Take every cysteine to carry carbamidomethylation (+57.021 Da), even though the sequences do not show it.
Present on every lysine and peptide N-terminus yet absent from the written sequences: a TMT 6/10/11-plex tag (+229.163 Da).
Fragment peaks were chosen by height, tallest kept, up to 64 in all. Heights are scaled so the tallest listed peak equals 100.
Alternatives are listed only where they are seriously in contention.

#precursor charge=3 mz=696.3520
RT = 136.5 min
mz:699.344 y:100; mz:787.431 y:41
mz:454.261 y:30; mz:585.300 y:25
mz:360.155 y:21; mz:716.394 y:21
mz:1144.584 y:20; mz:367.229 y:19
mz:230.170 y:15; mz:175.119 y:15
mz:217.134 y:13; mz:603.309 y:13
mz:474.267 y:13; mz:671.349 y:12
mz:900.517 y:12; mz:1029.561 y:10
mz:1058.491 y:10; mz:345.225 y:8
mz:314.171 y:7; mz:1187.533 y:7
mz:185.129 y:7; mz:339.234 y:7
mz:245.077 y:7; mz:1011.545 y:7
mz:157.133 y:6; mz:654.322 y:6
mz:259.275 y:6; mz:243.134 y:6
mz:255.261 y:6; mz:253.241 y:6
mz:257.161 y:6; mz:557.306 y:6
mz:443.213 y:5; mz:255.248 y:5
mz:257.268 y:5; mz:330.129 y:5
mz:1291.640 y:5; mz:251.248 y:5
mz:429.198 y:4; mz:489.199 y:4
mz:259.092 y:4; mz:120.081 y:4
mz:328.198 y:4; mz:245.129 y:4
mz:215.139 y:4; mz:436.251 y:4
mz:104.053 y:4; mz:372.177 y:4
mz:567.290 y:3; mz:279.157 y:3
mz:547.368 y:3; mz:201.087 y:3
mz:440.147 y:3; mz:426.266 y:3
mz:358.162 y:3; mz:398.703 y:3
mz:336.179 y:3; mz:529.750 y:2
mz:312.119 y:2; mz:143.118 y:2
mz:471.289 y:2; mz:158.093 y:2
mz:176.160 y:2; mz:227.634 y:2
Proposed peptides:
- HSMNPFDEIAIEEAVR 0.99
Chemical formula: C88[13C]4H144N23[15N]O29S | Calculated mass: 2086.0356 Da | Mass error: -0.7 ppm | Cleavages seen: 14 of 15 | Protein: Electron transfer flavoprotein subunit beta (MGAL_10B014513, A0A8B6FWX7) | Residues: 129-144 | Observed mass: 2086.034 Da | Order taken from the database: A14-V15
Identified fragments:
mz:699.344 y:100 label:b4+; mz:787.431 y:41 label:y7+
mz:454.261 y:30 label:b2+; mz:585.300 y:25 label:b3+
mz:360.155 y:21 label:int(PFD); mz:716.394 y:21 label:y6+
mz:1144.584 y:20 label:y10+; mz:367.229 y:19 label:b1+
mz:230.170 y:15 label:intact tag; mz:175.119 y:15 label:y1+
mz:217.134 y:13 label:int(PF-CO); mz:603.309 y:13 label:y5+
mz:474.267 y:13 label:y4+; mz:671.349 y:12 label:a4+
mz:900.517 y:12 label:y8+; mz:1029.561 y:10 label:y9+
mz:1058.491 y:10 label:b7+; mz:345.225 y:8 label:y3+
mz:314.171 y:7 label:int(EIA); mz:1187.533 y:7 label:b8+
mz:185.129 y:7 label:int(IA); mz:339.234 y:7 label:a1+
mz:245.077 y:7 label:int(DE); mz:1011.545 y:7 label:y9-H2O+
mz:157.133 y:6 label:int(IA-CO); mz:654.322 y:6 label:none
mz:259.275 y:6 label:none; mz:243.134 y:6 label:int(EI)
mz:255.261 y:6 label:none; mz:253.241 y:6 label:none
mz:257.161 y:6 label:y2-NH3+; mz:557.306 y:6 label:a3+
mz:443.213 y:5 label:int(AIEE); mz:255.248 y:5 label:none
mz:257.268 y:5 label:none; mz:330.129 y:5 label:int(EEA)
mz:1291.640 y:5 label:none; mz:251.248 y:5 label:none
mz:429.198 y:4 label:int(DEIA); mz:489.199 y:4 label:int(PFDE)
mz:259.092 y:4 label:int(EE); mz:120.081 y:4 label:F immonium
mz:328.198 y:4 label:y3-NH3+; mz:245.129 y:4 label:int(PF)
mz:215.139 y:4 label:int(EI-CO); mz:436.251 y:4 label:b2-H2O+
mz:104.053 y:4 label:M immonium; mz:372.177 y:4 label:int(IEE)
mz:567.290 y:3 label:b3-H2O+; mz:279.157 y:3 label:none
mz:547.368 y:3 label:none; mz:201.087 y:3 label:int(EA)
mz:440.147 y:3 label:none; mz:426.266 y:3 label:a2+
mz:358.162 y:3 label:int(DEI); mz:398.703 y:3 label:b5++
mz:336.179 y:3 label:none; mz:529.750 y:2 label:b7++
mz:312.119 y:2 label:int(EEA-H2O); mz:143.118 y:2 label:none
mz:471.289 y:2 label:none; mz:158.093 y:2 label:y1-NH3+
mz:176.160 y:2 label:none; mz:227.634 y:2 label:b2++

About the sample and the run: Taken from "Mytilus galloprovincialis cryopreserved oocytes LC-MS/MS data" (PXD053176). Species sampled: Mytilus galloprovincialis. The sample: material: oocytes; multiplexed conditions: seawater control, DMSO 1.5 M, ethylene glycol 1.5 M, each cryoprotectant with flash freezing or monitored slow freezing; fraction: 3. The protease used was trypsin. Analysis was carried out on LTQ Orbitrap Elite.